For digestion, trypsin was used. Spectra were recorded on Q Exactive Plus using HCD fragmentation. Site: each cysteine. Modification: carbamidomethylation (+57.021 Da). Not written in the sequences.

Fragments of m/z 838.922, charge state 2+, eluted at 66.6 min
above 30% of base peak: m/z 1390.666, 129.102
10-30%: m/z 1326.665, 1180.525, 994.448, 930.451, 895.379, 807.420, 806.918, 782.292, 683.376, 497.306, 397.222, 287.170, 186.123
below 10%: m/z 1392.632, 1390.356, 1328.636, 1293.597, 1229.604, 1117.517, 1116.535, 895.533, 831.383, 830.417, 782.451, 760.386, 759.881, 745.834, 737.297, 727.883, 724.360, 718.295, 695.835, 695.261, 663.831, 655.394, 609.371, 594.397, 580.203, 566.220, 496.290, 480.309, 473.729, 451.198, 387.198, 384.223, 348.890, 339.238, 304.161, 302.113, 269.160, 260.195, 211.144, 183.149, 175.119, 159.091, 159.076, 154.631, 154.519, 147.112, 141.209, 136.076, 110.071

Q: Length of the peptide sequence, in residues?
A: A total of 14 residues.

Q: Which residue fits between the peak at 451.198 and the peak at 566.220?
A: Difference 115.022, in line with aspartate (D) (residue mass 115.027).

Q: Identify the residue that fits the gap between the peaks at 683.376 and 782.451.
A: gap=99.075; residue=valine (V); residue mass=99.068

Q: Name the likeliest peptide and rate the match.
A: TGKPLWVISEDM[Oxidation]ER
Confidence: near certain

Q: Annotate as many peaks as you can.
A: y1 +R (175.12), y2 +E (304.16), y3 +M[Oxidation] (451.20), y4 +D (566.22), y5 +E (695.26), y6 +S (782.29), y7 +I (895.38), y8 +V (994.45), y9 +W (1180.53), y10 +L (1293.60), y11 +P (1390.67), y11 2+ (695.84), y12 2+ +K (759.88), b2 +TG (159.08), b3 +K (287.17), b4 +P (384.22), b5 +L (497.31), b6 +W (683.38), b7 +V (782.45), b8 +I (895.53), y3-CH4SO (387.20), y6-CH4SO (718.30), y7-CH4SO (831.38), y8-CH4SO (930.45), y9-CH4SO (1116.54), y10-CH4SO (1229.60), y11-CH4SO (1326.67), y11-CH4SO 2+ (663.83), y12-CH4SO 2+ (727.88), b3-H2O (269.16), a6 (655.39), precursor-CH4SO 2+ (806.92), internal-PL-CO (183.15), internal-GK (186.12), internal-PL (211.14), internal-KPL (339.24), internal-PLW (397.22), internal-PLWV (496.29), internal-PLWVI (609.37), immonium W (159.09), y12 2+ M+1 (760.39), precursor-CH4SO 2+ M+1 (807.42)

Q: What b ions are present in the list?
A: b2, b3, b4, b5, b6, b7 and b8.

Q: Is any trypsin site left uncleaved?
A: None present.

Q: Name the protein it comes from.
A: ATP-dependent Clp protease proteolytic subunit (clpP, P12208), residues 162 to 175.

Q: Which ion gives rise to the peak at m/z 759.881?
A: Peak m/z 759.881 -> y12 2+: the last 12 residues (KPLWVISEDMER), charge 2+.